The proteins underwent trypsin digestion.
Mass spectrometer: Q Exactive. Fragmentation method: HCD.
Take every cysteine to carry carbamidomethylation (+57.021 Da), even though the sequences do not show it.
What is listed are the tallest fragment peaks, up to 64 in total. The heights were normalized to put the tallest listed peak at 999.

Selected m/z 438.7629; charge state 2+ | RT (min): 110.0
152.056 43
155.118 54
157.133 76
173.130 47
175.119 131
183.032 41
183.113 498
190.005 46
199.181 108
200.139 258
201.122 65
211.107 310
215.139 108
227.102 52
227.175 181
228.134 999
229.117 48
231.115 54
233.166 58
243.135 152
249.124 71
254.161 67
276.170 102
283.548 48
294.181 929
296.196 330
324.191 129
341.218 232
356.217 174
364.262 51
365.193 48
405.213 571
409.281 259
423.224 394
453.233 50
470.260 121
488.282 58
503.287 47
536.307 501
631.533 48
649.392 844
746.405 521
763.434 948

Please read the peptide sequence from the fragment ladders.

The 2+ precursor at m/z 438.7629 corresponds to a neutral mass of 875.511 Da.

y series, C-terminal end first, starting from the mass of water plus a proton (19.018):
y2 294.181: +275.163 = possibly F + K
y3 423.224: +129.043 = E
y4 536.307: +113.083 = L/I
y5 649.392: +113.085 = L/I
y6 763.434: +114.042 = N
MH+ exceeds the last y ion by 113.08, corresponding to L/I

b ladder from the N-terminus, baseline proton = 1.007:
b2 228.134: +227.127 = possibly A + R, or L/I + N, or Q + V
b3 341.218: +113.084 = L/I

Combined: LNLLE<275.163>. These steps give only the mass of each gap. I and L are not distinguished.

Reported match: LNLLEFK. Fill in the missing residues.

The gap of 275.163 is FK, calculated 275.163.
Peptide mass: 875.512 Da (calculated).

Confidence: confident, 99%
What each peak is: 199.181 is int(LL-CO) | 200.139 is a2+ | 211.107 is b2-NH3+ | 215.139 is int(LE-CO) | 227.175 is int(LL) | 228.134 is b2+ | 243.135 is int(LE) | 276.170 is y2-H2O+ | 294.181 is y2+ | 324.191 is b3-NH3+ | 341.218 is b3+ | 356.217 is int(LLE) | 405.213 is y3-H2O+ | 423.224 is y3+ | 470.260 is int(NLLE) | 503.287 is int(LLEF) | 536.307 is y4+ | 649.392 is y5+ | 746.405 is y6-NH3+ | 763.434 is y6+